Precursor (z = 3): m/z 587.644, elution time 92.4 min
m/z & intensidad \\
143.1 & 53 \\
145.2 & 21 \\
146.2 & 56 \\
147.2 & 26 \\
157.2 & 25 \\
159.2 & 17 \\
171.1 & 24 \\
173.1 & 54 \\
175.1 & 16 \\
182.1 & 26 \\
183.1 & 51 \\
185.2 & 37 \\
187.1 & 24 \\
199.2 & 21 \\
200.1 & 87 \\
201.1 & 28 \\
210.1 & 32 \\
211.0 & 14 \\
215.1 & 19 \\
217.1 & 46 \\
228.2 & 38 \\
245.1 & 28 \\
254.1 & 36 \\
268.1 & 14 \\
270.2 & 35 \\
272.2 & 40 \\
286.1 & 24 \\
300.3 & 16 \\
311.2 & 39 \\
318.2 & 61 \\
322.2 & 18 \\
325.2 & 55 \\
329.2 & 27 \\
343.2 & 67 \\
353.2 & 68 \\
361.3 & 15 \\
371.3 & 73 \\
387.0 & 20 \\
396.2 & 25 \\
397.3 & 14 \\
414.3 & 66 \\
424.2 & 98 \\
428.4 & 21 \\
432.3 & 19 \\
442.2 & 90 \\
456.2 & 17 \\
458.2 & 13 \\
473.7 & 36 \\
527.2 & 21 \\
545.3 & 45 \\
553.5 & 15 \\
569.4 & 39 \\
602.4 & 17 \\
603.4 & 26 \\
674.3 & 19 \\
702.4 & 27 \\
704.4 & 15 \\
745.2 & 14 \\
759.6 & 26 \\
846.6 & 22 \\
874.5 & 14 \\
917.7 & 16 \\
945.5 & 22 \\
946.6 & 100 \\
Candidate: AVPSSDSAEASTLLATIK - very high, 99%
Modified residues: none | Formula: C75H129N19O29 | Monoisotopic mass: 1759.9204 Da | Matched intensity: 20% | Cleavages seen: 9 of 17 | Protein: peptidylprolyl isomerase (AB1Y20_021047, A0AB34JJ14) | Position in protein: 124-141 | Measured neutral mass: 1759.910 Da
Peaks accounted for:
143.1,a2
171.1,b2
268.1,b3
361.3,y3
424.2,b5-H2O or y8++
432.3,y4
442.2,b5
458.2,b10++
545.3,y5
759.6,y7
846.6,y8
917.7,y9

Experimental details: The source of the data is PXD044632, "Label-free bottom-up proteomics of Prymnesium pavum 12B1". The analysed material came from Prymnesium parvum. Conditions of this sample: strain: 12B1; material: lyophilized cell pellet; extract: tryptic peptides (urea/SDS lysate). The proteins had been digested by trypsin. Run on Orbitrap Fusion, fragmented with HCD. Low-resolution MS/MS; allow 0.5 m/z on fragment masses.